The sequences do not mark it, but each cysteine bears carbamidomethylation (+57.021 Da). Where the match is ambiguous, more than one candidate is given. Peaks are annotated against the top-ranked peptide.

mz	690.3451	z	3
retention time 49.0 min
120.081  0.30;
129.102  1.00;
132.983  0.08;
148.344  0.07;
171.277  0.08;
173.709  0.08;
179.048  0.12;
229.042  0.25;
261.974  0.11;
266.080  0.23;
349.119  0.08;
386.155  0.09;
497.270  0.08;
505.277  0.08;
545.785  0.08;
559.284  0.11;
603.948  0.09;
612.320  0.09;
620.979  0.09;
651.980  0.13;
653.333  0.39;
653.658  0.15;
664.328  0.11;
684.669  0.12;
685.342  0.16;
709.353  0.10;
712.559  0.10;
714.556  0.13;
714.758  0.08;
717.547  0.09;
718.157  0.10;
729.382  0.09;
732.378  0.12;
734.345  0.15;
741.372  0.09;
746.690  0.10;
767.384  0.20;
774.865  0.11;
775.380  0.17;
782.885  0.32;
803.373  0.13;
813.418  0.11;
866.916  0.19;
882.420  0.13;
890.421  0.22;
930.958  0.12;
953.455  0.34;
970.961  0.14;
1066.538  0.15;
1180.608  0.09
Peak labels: 559.284 y5; 767.384 y7; 882.420 y8; 953.455 y9; 1066.538 y10; 734.345 y13^2; 782.885 y14^2; 970.961 y17^2; 505.277 b4; 890.421 b7; 129.102 y1-H2O; 612.320 y6-H2O; 120.081 b2-H2O^2; 684.669 precursor-NH3^3
First choice: KQFTPCQLLADHANSPNK - 0.99
Molecular formula: C89H141N27O28S
Calculated monoisotopic mass: 2068.0160 Da
Bonds covered: 9 of 17
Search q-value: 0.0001
From protein: Trifunctional enzyme subunit alpha, mitochondrial (HADHA, P40939)
Organism: Homo sapiens

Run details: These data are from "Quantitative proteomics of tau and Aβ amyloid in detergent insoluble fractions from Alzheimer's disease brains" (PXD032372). The sample analysed here came from Homo sapiens. Sample conditions: material: frontal cortex; clinical group: Alzheimer's disease. The digest was prepared with Lys-N. These are HCD spectra acquired on Orbitrap Eclipse.